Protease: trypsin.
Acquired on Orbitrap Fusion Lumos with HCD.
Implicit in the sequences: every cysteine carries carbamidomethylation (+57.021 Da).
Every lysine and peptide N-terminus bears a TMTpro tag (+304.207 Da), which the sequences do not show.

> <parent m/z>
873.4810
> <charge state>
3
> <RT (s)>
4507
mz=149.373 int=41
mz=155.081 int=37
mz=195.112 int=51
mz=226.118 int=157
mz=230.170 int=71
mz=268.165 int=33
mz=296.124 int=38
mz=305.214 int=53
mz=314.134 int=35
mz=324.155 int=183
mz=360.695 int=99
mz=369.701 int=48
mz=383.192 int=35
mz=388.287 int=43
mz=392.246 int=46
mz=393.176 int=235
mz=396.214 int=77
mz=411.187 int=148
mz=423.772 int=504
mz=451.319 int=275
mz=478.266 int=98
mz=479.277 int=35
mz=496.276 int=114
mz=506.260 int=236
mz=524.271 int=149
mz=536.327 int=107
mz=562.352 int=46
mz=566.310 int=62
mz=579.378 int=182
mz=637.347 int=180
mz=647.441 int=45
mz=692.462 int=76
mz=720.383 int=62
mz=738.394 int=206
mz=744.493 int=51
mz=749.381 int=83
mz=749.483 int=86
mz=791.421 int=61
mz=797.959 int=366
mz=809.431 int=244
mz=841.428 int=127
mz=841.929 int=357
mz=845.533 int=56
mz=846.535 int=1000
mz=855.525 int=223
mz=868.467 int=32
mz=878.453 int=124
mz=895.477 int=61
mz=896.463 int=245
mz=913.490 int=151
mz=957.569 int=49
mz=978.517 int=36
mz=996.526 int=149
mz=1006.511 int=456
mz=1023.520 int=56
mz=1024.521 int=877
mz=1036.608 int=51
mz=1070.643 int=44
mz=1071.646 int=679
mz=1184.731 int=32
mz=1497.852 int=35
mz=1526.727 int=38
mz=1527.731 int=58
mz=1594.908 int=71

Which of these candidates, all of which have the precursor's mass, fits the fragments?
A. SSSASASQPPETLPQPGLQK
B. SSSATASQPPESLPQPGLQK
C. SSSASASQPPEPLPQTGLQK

B; SSSATASQPPESLPQPGLQK. b and y ion matches: 13 for A, 20 for B and 8 for C.

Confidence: 99%
Peak annotations: y5 846.535, b8 1024.521, y7 1071.646, y5 2+ 423.772, b8-H2O 1006.511, y12 2+ 797.959, y1 451.319, b7 896.463, b6 809.431, b5 738.394, PPE internal 324.155, y2 579.378, b4 637.347, QP internal 226.118, PPESL internal 524.271, a8 996.526, PPES internal 411.187, b7-H2O 878.453, y7 2+ 536.327, y4 749.483, y3 692.462, y12 1594.908, b5-H2O 720.383, b3 566.310, b6-H2O 791.421, intact tag 305.214, PP internal 195.112, y6-NH3 957.569, y2-NH3 562.352, b1 392.246, PES-H2O internal 296.124, PG internal 155.081, b2 479.277, y11 1497.852, PES internal 314.134, PGL internal 268.165, a7 868.467, y8 1184.731